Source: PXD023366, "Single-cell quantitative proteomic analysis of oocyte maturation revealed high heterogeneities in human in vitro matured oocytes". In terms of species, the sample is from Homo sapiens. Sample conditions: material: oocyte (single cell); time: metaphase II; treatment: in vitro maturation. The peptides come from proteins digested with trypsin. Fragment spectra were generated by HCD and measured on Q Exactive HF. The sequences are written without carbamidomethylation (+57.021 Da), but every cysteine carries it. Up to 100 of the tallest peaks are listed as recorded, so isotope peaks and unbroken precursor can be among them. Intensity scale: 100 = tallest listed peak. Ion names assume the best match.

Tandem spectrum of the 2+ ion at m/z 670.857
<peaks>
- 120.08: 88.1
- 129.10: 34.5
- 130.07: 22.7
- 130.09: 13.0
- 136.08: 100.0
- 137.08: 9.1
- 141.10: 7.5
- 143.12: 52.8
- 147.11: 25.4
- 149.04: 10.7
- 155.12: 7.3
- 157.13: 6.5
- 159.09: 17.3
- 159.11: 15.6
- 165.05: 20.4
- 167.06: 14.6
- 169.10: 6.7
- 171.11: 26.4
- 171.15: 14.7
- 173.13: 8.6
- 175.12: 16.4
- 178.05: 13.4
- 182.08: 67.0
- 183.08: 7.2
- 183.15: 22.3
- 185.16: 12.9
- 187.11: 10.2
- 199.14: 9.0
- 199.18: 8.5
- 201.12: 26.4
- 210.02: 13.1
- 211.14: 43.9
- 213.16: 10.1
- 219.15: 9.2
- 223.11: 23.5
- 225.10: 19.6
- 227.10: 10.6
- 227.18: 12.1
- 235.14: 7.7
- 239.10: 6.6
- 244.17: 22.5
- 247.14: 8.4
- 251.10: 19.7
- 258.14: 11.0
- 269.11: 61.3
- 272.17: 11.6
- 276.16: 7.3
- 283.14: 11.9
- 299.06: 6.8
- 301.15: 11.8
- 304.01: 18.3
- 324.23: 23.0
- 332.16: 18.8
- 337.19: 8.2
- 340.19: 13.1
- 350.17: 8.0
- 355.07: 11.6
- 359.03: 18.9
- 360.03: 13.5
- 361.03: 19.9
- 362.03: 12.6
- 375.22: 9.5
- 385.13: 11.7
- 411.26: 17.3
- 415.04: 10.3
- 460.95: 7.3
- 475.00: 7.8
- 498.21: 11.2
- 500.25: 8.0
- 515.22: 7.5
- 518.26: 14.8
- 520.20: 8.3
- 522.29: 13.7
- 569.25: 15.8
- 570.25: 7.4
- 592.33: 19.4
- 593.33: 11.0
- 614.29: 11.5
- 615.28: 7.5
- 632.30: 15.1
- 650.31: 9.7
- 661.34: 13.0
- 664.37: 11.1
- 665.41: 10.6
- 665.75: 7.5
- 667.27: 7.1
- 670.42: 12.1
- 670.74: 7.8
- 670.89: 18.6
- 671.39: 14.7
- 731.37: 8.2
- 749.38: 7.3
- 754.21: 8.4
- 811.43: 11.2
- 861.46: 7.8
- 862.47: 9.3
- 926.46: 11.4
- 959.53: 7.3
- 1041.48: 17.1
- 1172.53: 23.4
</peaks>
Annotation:
mz,ion
136.08,imm Y
182.08,y1
269.11,y2
324.23,internal PLL
251.10,y2-H2O
592.33,y5
332.16,b3-H2O
411.26,internal PLLS
159.11,a2
632.30,b6-H2O
283.14,internal VNS-H2O
301.15,internal VNS
593.33,y5 isotope
187.11,b2
650.31,b6
137.08,imm Y isotope
731.37,b7-H2O
350.17,b3
749.38,b7
183.08,y1 isotope
169.10,b2-H2O
Shortlist:
1. VSYVNSVPLLSY: 0.99
Modified residues: none
Chemical formula: C63H97N13O19
Cleavages seen: 6 of 11
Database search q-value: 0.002
From protein: Oocyte-secreted protein 4A (OOSP4A, A0A2R8YFL7)
Taxon: Homo sapiens
Measured neutral mass: 1339.699 Da
Peptide ends: one end was not made by the enzyme
Residues the ladder does not order: V1-S2, V4-S6, P8-L10